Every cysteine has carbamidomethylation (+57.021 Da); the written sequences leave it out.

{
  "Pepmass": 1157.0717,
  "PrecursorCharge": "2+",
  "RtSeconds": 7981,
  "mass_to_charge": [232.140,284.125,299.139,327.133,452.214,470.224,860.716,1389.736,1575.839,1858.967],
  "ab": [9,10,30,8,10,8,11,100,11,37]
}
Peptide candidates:
1. YYQPGESVPAFVLESSLVDGR, probability 90%
Modified residues: none; Chemical formula: C105H157N25O34; Calculated monoisotopic mass: 2312.1325 Da; Share of listed intensity explained: 91%; Bond coverage: 5 of 20; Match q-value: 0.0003; Precursor neutral mass: 2312.129 Da
Marked peaks: 1389.736 -> y13, 1858.967 -> y18, 299.139 -> a2, 1575.839 -> y15, 284.125 -> internal PGE, 232.140 -> y2, 470.224 -> internal PGESV, 327.133 -> b2

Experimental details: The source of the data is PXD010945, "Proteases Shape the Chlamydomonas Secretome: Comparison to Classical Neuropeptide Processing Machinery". Sample from Chlamydomonas reinhardtii. Proteolytic enzyme: trypsin. What were the spectra measured on? Orbitrap Fusion.